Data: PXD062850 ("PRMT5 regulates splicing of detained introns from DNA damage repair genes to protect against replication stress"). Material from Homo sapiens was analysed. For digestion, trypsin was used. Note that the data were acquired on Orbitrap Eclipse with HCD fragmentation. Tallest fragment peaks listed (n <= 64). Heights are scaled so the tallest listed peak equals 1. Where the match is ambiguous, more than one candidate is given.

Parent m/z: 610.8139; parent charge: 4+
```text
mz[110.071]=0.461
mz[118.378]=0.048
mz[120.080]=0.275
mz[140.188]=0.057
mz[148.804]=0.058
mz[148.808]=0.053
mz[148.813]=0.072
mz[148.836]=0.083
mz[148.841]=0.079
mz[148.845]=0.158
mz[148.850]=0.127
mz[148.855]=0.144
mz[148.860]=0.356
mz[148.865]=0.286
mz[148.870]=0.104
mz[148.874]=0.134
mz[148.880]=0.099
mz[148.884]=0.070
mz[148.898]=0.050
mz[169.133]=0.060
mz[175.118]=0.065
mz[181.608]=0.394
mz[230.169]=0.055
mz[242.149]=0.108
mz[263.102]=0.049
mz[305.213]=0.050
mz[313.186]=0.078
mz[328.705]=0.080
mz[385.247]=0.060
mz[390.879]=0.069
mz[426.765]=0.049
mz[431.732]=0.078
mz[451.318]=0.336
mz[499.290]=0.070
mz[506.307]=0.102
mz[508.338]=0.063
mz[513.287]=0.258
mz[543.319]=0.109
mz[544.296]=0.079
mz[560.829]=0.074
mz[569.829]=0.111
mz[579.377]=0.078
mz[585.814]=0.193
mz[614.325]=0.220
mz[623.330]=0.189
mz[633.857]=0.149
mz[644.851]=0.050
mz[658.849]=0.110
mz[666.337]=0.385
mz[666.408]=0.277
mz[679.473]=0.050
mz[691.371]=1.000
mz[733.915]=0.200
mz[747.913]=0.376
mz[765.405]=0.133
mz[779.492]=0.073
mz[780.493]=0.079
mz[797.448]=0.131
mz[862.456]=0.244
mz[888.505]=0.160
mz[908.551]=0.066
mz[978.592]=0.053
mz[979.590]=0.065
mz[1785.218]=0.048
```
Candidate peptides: {"[+304.2071]-THLLTC[+57.0215]GTGAFDPVC[+57.0215]AFIR": "99%"}
Modifications: a TMTpro tag on the N-terminus, carbamidomethylation on C6 and carbamidomethylation on C15
Elemental formula: C102[13C]7H171N27[15N]2O30S2
Theoretical neutral mass: 2439.2364 Da
Intensity explained: 31%
Source protein: Semaphorin-3E (SEMA3E, O15041)
Organism: Homo sapiens
Precursor neutral mass: 2439.226 Da
Residues the ladder does not order: T1-H2, T5-G7, T8-G9, F11-D12, A16-I18
Peak labels: 175.118 -> y1+ | 506.307 -> y4+ | 666.337 -> y5+ | 765.405 -> y6+ | 862.456 -> y7+ | 431.732 -> y7++ | 543.319 -> b2+ | 328.705 -> b3++ | 385.247 -> b4++ | 544.296 -> b7++ | 623.330 -> b9++ | 658.849 -> b10++ | 426.765 -> b5-H2O++ | 585.814 -> b8-H2O++ | 614.325 -> b9-H2O++ | 110.071 -> imm(H) | 120.080 -> imm(F) | 305.213 -> cleaved tag